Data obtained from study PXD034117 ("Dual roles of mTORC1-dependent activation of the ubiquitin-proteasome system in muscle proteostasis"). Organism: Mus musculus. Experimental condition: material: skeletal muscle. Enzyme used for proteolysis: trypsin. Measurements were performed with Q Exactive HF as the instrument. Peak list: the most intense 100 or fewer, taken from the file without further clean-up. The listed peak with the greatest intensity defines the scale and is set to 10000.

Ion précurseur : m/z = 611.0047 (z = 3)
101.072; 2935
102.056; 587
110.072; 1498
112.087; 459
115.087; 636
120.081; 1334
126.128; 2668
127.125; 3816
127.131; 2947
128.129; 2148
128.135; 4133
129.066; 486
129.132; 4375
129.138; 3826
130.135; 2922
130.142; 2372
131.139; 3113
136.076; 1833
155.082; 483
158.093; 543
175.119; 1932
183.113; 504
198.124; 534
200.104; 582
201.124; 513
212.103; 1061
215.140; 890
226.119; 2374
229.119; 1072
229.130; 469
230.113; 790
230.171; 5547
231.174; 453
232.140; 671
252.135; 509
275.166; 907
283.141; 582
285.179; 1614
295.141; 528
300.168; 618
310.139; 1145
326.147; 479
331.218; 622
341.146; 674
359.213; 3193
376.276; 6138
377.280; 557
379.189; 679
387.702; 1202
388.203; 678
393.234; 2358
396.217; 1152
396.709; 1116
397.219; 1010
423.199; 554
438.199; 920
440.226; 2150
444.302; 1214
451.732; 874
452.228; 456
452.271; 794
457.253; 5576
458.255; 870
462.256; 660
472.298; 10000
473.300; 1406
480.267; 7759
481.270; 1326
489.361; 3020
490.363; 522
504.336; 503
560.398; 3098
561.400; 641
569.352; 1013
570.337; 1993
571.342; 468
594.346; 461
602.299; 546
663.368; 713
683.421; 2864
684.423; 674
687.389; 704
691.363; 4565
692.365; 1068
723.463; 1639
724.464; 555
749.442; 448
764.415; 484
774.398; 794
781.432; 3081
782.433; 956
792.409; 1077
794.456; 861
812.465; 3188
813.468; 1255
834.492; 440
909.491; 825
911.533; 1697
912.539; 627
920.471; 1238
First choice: (+229.16)-YSPNTQVEILPQGR
Reliability: high, 99%
Chemical formula: C78[13C]4H132N21[15N]O25
Theoretical neutral mass: 1829.9839 Da
Cleavages seen: 11 of 13
Residues whose order the peaks leave open: P3-N4, P11-Q12
Peak annotations: y1 = 175.119, y2 = 232.140, y4 = 457.253, y4(2+) = 229.130, y5 = 570.337, y6 = 683.421, y7 = 812.465, y8 = 911.533, b1 = 393.234, b2 = 480.267, b4 = 691.363, b5 = 792.409, b6 = 920.471, y1-17 = 158.093, y4-17 = 440.226, y7-18 = 794.456, b2-18 = 462.256, b5-18 = 774.398, a2 = 452.271, a4 = 663.368, a5 = 764.415, internal PQG = 283.141, Q immonium = 101.072, E immonium = 102.056, R-17 immonium = 112.087, Y immonium = 136.076, cleaved tag = 230.171, tag reporter = 126.128, tag reporter = 127.125, tag reporter = 127.131, tag reporter = 128.129, tag reporter = 128.135, tag reporter = 129.132, tag reporter = 129.138, tag reporter = 130.135, tag reporter = 130.142, tag reporter = 131.139, cleaved tag 13C = 231.174, y4 13C = 458.255, b2 13C = 481.270, y5 13C = 571.342, y6 13C = 684.423, b4 13C = 692.365, y7 13C = 813.468, y8 13C = 912.539